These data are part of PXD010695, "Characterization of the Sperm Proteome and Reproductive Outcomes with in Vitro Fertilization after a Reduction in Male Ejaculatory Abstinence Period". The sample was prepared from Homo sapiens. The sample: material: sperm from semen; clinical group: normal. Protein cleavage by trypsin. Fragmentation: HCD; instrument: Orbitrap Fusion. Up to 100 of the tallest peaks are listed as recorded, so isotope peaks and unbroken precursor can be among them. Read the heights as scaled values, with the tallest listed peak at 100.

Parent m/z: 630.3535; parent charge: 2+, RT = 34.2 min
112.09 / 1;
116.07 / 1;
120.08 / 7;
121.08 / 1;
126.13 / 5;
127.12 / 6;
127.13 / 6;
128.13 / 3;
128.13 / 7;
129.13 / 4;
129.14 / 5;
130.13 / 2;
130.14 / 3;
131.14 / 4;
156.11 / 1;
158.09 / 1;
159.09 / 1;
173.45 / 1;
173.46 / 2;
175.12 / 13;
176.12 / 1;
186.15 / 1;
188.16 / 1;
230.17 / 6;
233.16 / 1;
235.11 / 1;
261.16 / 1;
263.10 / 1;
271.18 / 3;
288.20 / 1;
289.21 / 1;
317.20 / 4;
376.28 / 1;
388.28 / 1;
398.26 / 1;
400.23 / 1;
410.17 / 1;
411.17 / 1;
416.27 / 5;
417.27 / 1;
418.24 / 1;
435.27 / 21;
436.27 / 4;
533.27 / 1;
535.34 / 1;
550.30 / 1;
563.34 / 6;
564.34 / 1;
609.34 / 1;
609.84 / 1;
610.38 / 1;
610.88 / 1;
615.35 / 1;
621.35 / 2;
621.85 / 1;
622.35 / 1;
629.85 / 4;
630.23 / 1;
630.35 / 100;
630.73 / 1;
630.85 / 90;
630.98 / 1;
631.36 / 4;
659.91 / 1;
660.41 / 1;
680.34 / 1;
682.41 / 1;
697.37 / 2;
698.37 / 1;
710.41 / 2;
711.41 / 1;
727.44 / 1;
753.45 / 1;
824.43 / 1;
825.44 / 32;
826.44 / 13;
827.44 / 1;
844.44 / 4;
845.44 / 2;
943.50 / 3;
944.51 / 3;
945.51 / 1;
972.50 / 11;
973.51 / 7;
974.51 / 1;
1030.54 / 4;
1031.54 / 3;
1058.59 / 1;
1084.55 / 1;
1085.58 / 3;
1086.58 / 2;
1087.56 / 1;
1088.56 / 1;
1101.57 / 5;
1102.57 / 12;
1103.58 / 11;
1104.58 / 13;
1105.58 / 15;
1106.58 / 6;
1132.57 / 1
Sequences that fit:
1. [TMT6plex]-SVFFN[Deamidated]FIR (99%)
Mods: a TMT 6/10/11-plex tag on the N-terminus and deamidation on N5 | Molecular formula: C59[13C]4H91N12[15N]O14 | Theoretical neutral mass: 1258.6913 Da | Precursor mass error: +0.9 ppm | Matched intensity: 82% | Bond coverage: 7 of 7 | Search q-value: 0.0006 | Species: Homo sapiens | Observed mass: 1258.692 Da | Stretches of unproven order: none
Annotation: 630.35 (parent 2+), 630.85 (parent 2+ iso1), 825.44 (b5), 435.27 (y3), 826.44 (b5 iso1), 175.12 (y1), 972.50 (b6), 120.08 (imm F), 973.51 (b6 iso1), 128.13 (reporter ion), 127.12 (reporter ion), 563.34 (b3), 127.13 (reporter ion), 230.17 (cleaved tag), 126.13 (reporter ion), 129.14 (reporter ion), 416.27 (b2), 631.36 (parent 2+ iso2), 317.20 (b1), 436.27 (y3 iso1), 131.14 (reporter ion), 844.44 (y6), 129.13 (reporter ion), 128.13 (reporter ion), 943.50 (y7), 944.51 (a6), 130.14 (reporter ion), 1085.58 (b7), 271.18 (y2-NH3), 710.41 (b4), 130.13 (reporter ion), 845.44 (y6 iso1), 1086.58 (b7 iso1), 621.35 (parent-H2O 2+), 697.37 (y5), 388.28 (a2), 263.10 (internal FN[Deamidated]), 621.85 (parent-H2O 2+ iso1), 158.09 (y1-NH3), 289.21 (a1), 410.17 (internal FFN[Deamidated]), 418.24 (y3-NH3), 564.34 (b3 iso1), 945.51 (a6 iso1), 233.16 (internal FI-CO), 288.20 (y2), 711.41 (b4 iso1), 535.34 (a3), 261.16 (internal FI), 698.37 (y5 iso1), 550.30 (y4), 417.27 (b2 iso1), 533.27 (y4-NH3), 112.09 (imm R-NH3), 176.12 (y1 iso1), 682.41 (a4), 827.44 (b5 iso2), 121.08 (imm F iso1), 398.26 (b2-H2O), 411.17 (internal FFN[Deamidated] iso1), 680.34 (y5-NH3), 974.51 (b6 iso2), 622.35 (parent-H2O 2+ iso2), 235.11 (internal FN[Deamidated]-CO)